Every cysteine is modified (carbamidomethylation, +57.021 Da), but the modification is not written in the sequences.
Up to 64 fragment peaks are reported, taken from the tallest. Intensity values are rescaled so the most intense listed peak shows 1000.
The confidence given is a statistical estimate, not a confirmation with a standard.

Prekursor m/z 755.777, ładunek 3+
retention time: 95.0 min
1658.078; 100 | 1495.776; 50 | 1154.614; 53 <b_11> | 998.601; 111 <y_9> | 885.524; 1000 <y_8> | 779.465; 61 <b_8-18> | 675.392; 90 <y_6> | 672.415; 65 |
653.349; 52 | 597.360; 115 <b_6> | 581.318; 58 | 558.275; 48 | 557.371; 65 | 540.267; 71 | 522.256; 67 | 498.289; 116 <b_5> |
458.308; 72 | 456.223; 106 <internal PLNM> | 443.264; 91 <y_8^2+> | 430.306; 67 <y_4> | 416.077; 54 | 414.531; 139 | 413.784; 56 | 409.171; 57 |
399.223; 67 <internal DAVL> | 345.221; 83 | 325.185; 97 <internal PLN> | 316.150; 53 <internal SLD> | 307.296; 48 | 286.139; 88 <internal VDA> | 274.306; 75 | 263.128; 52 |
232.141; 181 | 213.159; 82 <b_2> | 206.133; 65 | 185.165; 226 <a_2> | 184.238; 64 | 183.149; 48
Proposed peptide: IVVDAVLSLDELLPLNMIGIK (fairly high)
Mods: none; Molecular formula: C104H181N23O30S; Explained intensity: 61%; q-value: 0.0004; Measured neutral mass: 2264.309 Da; Order not shown by the fragments: I1-V2, V3-A5, L7-E11, P14-L15, N16-M17, I18-K21

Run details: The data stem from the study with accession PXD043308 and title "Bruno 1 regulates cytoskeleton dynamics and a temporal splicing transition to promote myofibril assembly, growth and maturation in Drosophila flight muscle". The sample analysed here came from Drosophila melanogaster. Sample conditions: material: flight muscle. Protease used: trypsin. Acquisition details: instrument Q Exactive HF, fragmentation HCD.